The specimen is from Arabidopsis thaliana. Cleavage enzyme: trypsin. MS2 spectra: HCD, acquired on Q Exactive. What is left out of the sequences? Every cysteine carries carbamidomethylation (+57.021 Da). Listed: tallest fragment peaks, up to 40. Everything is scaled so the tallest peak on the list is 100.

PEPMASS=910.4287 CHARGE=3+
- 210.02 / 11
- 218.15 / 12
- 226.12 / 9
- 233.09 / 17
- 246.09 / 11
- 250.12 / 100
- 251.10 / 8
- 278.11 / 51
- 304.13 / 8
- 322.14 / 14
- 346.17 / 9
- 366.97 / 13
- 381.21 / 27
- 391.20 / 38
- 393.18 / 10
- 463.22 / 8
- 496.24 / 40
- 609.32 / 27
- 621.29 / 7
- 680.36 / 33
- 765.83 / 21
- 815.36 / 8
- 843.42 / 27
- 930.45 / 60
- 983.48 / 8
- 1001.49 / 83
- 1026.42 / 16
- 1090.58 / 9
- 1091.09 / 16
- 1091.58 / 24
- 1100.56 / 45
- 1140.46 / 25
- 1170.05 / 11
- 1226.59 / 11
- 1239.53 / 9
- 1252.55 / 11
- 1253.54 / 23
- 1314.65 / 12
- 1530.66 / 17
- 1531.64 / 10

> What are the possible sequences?
NYINGGQFDKDYDVVASYAIDYAK 99%

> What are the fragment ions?
250.12: a2; 1001.49: y9; 930.45: y8; 278.11: b2; 1100.56: y10; 496.24: y4; 391.20: b3; 680.36: y6; 381.21: y3; 843.42: y7; 609.32: y5; 765.83: b13²⁺; 1530.66: b13; 233.09: int. SY-H2O; 322.14: int. ASY; 218.15: y2; 1314.65: y12; 1226.59: y22²⁺; 1252.55: b11; 1170.05: y21²⁺; 393.18: int. ASYA; 815.36: b14²⁺; 304.13: int. ASY-H2O; 251.10: int. SY; 983.48: y9-H2O; 463.22: int. YAID

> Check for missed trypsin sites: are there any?
The chain stayed uncut after K10, which makes 1.

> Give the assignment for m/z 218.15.
m/z 218.15 corresponds to y2, i.e. the last 2 residues (AK), charge 1+.